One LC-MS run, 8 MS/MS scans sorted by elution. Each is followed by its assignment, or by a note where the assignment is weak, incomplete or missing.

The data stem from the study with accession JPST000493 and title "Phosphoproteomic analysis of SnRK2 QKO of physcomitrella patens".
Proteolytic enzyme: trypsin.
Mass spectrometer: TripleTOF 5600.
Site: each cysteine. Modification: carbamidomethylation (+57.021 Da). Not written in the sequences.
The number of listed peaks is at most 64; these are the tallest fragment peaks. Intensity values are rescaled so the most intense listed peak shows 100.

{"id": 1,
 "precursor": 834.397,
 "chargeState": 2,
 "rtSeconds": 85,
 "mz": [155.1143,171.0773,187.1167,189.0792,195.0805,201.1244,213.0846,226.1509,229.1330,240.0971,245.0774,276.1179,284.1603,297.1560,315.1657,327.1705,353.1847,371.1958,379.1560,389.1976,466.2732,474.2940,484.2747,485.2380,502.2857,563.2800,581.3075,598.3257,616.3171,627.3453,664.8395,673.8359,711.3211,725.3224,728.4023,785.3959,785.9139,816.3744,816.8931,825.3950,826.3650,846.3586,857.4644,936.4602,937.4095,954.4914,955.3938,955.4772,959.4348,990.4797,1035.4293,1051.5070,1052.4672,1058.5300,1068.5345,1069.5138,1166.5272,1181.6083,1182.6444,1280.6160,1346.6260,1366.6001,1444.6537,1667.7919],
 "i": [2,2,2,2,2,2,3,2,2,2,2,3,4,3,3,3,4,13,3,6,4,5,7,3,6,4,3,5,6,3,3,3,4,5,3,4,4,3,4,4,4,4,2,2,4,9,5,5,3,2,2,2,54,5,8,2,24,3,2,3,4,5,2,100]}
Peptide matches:
1. ISTSINPETSVQS[Phospho]PK 95%
Annotated peaks:
mz,ion
725.32,y6+
826.37,y7+
1052.47,y9+
1166.53,y10+
1366.60,y12+
201.12,b2+
389.20,b4+
502.29,b5+
627.35,y6-H3PO4+
728.40,y7-H3PO4+
937.41,y8-H2O+
954.49,y9-H3PO4+
1035.43,y9-NH3+
1068.53,y10-H3PO4+
1181.61,y11-H3PO4+
284.16,b3-H2O+
371.20,b4-H2O+
484.27,b5-H2O+
598.33,b6-H2O+
474.29,a5+
785.40,precursor-H3PO4++
825.40,precursor-H2O++
1667.79,precursor+
276.12,internal STS
297.16,internal SIN-H2O
315.17,internal SIN

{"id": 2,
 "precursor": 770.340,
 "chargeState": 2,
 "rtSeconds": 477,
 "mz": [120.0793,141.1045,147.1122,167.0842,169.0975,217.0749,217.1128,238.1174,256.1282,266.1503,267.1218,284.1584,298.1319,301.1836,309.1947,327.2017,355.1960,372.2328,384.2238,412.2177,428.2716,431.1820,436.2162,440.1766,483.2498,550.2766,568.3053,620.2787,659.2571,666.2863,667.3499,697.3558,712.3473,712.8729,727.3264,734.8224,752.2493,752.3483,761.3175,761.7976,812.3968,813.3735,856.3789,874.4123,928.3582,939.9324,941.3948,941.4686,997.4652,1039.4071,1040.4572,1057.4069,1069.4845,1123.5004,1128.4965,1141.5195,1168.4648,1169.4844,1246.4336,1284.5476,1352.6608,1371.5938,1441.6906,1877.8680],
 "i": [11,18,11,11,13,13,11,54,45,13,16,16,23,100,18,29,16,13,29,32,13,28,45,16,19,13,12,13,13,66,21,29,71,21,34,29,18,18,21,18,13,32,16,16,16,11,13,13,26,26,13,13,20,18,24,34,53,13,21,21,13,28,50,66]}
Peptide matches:
1. APSVQEDFPST[Phospho]PGK 90%
2. APSVQEDFPS[Phospho]TPGK 10%
Same sequence; the site is what is uncertain.
Annotated peaks for the leading candidate:
mz,ion
147.11,y1+
301.18,y3+
666.29,y6+
1057.41,y9+
1284.55,y11+
1371.59,y12+
734.82,y13++
169.10,b2+
256.13,b3+
355.20,b4+
483.25,b5+
727.33,b7+
284.16,y3-NH3+
384.22,y4-H3PO4+
568.31,y6-H3PO4+
1039.41,y9-H2O+
1168.46,y10-NH3+
238.12,b3-H2O+
856.38,b8-H2O+
1040.46,b10-H2O+
1141.52,b11-H3PO4+
141.10,a2+
327.20,a4+
412.22,internal PSVQ
120.08,imm. F

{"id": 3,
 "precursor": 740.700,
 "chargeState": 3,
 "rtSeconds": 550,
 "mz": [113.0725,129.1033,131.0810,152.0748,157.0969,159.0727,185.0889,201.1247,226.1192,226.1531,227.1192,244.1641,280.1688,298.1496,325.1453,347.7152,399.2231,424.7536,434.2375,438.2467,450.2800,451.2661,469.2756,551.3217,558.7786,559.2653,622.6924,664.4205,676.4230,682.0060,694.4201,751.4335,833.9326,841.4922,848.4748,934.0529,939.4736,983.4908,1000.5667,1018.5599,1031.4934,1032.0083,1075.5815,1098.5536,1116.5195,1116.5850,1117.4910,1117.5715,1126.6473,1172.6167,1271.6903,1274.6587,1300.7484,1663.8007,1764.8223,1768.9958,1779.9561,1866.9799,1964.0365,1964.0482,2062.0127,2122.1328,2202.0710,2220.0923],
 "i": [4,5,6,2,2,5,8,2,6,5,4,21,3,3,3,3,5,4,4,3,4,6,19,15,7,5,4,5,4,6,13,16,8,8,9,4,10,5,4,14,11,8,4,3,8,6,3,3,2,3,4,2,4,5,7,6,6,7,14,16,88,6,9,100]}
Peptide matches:
1. GTPSLTPRLT[Phospho]PTGS[Phospho]PKPQPK 60%
2. GTPSLT[Phospho]PRLTPTGS[Phospho]PKPQPK 20%
3. GTPSLTPRLT[Phospho]PT[Phospho]GSPKPQPK 10%
Same sequence; the site is what is uncertain.
Annotated peaks for the leading candidate:
mz,ion
244.16,y2+
469.28,y4+
694.42,y6+
347.72,y6++
558.78,y10++
1663.80,y14+
1764.82,y15+
939.47,y16++
2062.01,y18+
1031.49,y18++
129.10,y1-H2O+
226.15,y2-H2O+
451.27,y4-H2O+
1018.56,y10-H3PO4+
1098.55,y10-H2O+
833.93,y15-H3PO4++
1779.96,y16-H3PO4+
1866.98,y17-H3PO4+
1964.04,y18-H3PO4+
325.15,b4-H2O+
131.08,a2+
201.12,internal SL
226.12,internal PQ
399.22,internal TPSL

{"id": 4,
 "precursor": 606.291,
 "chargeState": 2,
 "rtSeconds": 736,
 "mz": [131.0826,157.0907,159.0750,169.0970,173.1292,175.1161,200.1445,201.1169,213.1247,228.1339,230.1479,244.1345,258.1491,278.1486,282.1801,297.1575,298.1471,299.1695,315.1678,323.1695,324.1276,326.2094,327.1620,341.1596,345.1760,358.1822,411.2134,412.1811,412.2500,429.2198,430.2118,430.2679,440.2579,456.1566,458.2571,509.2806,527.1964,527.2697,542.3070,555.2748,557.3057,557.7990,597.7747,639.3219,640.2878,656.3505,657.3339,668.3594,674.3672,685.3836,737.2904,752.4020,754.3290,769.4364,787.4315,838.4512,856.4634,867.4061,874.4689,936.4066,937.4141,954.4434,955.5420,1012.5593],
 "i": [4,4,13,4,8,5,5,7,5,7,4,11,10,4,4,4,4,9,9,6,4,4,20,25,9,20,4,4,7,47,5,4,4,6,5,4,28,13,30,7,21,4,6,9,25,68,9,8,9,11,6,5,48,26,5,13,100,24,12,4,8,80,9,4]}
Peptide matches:
1. TGVSLNLANS[Phospho]R 99%
Annotated peaks:
mz,ion
175.12,y1+
456.16,y3+
527.20,y4+
640.29,y5+
754.33,y6+
867.41,y7+
954.44,y8+
159.08,b2+
258.15,b3+
345.18,b4+
458.26,b5+
685.38,b7+
358.18,y3-H3PO4+
429.22,y4-H3PO4+
542.31,y5-H3PO4+
656.35,y6-H3PO4+
737.29,y6-NH3+
769.44,y7-H3PO4+
856.46,y8-H3PO4+
937.41,y8-NH3+
955.54,y9-H3PO4+
1012.56,y10-H3PO4+
327.16,b4-H2O+
440.26,b5-H2O+
555.27,b6-NH3+
668.36,b7-NH3+
131.08,a2+
230.15,a3+
430.27,a5+
557.31,precursor-H3PO4++
597.77,precursor-NH3++
228.13,internal LN
297.16,internal SLN-H2O
299.17,internal NLA
315.17,internal SLN

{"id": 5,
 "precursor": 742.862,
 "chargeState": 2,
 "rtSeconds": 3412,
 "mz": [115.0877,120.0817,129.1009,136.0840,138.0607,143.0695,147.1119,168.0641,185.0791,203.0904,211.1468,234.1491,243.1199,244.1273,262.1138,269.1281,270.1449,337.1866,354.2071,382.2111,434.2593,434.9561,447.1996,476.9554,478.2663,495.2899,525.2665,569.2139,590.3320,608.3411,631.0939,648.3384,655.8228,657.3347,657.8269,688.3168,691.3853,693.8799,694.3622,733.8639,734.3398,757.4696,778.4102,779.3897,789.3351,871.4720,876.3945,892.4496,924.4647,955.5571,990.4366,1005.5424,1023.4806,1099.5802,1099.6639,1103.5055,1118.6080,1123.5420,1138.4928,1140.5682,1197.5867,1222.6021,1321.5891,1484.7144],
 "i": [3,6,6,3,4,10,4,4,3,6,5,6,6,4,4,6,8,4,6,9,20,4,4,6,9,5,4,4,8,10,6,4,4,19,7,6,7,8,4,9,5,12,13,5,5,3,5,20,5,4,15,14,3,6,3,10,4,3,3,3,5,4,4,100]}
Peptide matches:
1. GNPLLNSTGS[Phospho]FAVK 98%
Annotated peaks:
mz,ion
147.11,y1+
688.32,y6+
876.39,y8+
990.44,y9+
1103.51,y10+
657.33,y12++
269.13,b3+
382.21,b4+
495.29,b5+
590.33,y6-H3PO4+
691.39,y7-H3PO4+
778.41,y8-H3PO4+
892.45,y9-H3PO4+
1005.54,y10-H3PO4+
1118.61,y11-H3PO4+
608.34,y12-H3PO4++
648.34,y12-H2O++
478.27,b5-NH3+
779.39,b8-H2O+
1321.59,b13-NH3+
693.88,precursor-H3PO4++
733.86,precursor-H2O++
734.34,precursor-NH3++
120.08,imm. F

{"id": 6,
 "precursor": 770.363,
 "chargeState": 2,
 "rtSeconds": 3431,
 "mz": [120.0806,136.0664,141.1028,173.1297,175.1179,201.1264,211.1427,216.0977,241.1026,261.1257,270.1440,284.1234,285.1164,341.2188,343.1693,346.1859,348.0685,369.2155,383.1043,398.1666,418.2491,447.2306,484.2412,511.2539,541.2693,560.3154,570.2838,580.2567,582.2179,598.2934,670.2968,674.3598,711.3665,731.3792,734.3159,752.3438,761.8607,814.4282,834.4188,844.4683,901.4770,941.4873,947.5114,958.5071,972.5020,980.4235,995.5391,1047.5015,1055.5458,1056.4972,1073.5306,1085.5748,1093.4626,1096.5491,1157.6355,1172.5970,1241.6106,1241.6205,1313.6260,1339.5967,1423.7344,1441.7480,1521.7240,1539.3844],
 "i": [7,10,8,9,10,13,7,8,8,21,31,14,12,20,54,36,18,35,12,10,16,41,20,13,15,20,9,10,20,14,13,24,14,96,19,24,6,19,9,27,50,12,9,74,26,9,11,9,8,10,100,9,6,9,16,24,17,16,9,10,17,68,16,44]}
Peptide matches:
1. SLS[Phospho]VDGGLGNLTGNR 98%
Annotated peaks:
mz,ion
175.12,y1+
346.19,y3+
447.23,y4+
560.32,y5+
674.36,y6+
731.38,y7+
844.47,y8+
901.48,y9+
958.51,y10+
1073.53,y11+
1172.60,y12+
1339.60,y13+
670.30,y13++
201.13,b2+
582.22,b5+
980.42,b10+
941.49,y10-NH3+
1056.50,y11-NH3+
1241.62,y13-H3PO4+
270.14,b3-H3PO4+
369.22,b4-H3PO4+
484.24,b5-H3PO4+
541.27,b6-H3PO4+
598.29,b7-H3PO4+
711.37,b8-H3PO4+
1096.55,b12-H3PO4+
173.13,a2+
761.86,precursor-NH3++

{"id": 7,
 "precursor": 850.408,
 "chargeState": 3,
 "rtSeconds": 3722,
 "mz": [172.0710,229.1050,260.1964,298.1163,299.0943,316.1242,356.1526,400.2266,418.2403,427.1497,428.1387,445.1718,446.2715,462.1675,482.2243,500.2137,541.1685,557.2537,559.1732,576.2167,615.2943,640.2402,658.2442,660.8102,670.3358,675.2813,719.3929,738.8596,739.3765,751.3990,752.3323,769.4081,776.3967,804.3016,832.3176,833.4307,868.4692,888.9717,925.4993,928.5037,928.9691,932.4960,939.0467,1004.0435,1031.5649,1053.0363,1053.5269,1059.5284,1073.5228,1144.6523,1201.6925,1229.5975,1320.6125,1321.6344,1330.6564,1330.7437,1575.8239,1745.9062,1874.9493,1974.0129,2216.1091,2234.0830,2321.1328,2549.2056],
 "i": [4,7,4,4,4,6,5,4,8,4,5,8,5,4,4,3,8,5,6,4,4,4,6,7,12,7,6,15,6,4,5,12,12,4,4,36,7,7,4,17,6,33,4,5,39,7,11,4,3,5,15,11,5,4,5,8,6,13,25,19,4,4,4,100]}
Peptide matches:
1. NGGSEMVEGLVRPQS[Phospho]PSAENAVLK 90%
Annotated peaks:
mz,ion
260.20,y2+
928.50,y9+
1320.61,y12+
660.81,y12++
738.86,y13++
1745.91,y16+
1874.95,y17+
1974.01,y18+
1053.04,y19++
2234.08,y20+
2321.13,y21+
172.07,b2+
316.12,b4+
445.17,b5+
576.22,b6+
675.28,b7+
1229.60,b12+
615.29,b12++
888.97,y17-H3PO4++
928.97,y17-H2O++
1004.04,y19-H3PO4++
2216.11,y20-H2O+
298.12,b4-H2O+
299.09,b4-NH3+
427.15,b5-H2O+
428.14,b5-NH3+
559.17,b6-NH3+
658.24,b7-NH3+
2549.21,precursor+

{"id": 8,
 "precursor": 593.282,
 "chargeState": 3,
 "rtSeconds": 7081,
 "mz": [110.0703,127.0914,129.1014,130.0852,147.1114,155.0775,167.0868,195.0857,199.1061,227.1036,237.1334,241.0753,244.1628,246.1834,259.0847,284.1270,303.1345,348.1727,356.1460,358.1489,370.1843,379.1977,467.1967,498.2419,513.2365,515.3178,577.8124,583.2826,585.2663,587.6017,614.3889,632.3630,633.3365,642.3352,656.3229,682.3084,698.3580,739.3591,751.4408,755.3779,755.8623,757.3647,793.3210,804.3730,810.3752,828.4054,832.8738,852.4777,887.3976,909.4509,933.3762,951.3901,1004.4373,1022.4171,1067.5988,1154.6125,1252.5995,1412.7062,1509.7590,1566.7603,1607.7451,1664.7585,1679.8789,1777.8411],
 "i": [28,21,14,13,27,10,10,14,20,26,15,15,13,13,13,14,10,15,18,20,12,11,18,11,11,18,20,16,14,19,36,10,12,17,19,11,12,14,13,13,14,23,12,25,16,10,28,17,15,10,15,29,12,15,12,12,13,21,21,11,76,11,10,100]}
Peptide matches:
1. LGPEESSGATHVS[Phospho]TVVK 75%
2. LGPEESSGATHVST[Phospho]VVK 25%
Same sequence; the site is what is uncertain.
Annotated peaks for the leading candidate:
mz,ion
147.11,y1+
246.18,y2+
1252.60,y12+
1607.75,y15+
804.37,y15++
1664.76,y16+
832.87,y16++
583.28,b12++
129.10,y1-H2O+
130.09,y1-NH3+
515.32,y5-H3PO4+
614.39,y6-H3PO4+
348.17,y6-NH3++
751.44,y7-H3PO4+
1067.60,y11-H3PO4+
1154.61,y12-H3PO4+
577.81,y12-H3PO4++
642.34,y13-H3PO4++
1412.71,y14-H3PO4+
1509.76,y15-H3PO4+
755.38,y15-H3PO4++
1566.76,y16-H3PO4+
379.20,b4-H2O+
682.31,b7-H2O+
810.38,b9-H2O+
587.60,precursor-NH3+++
1777.84,precursor+
227.10,internal PE
237.13,internal HV
284.13,internal GPE
356.15,internal PEE
110.07,imm. H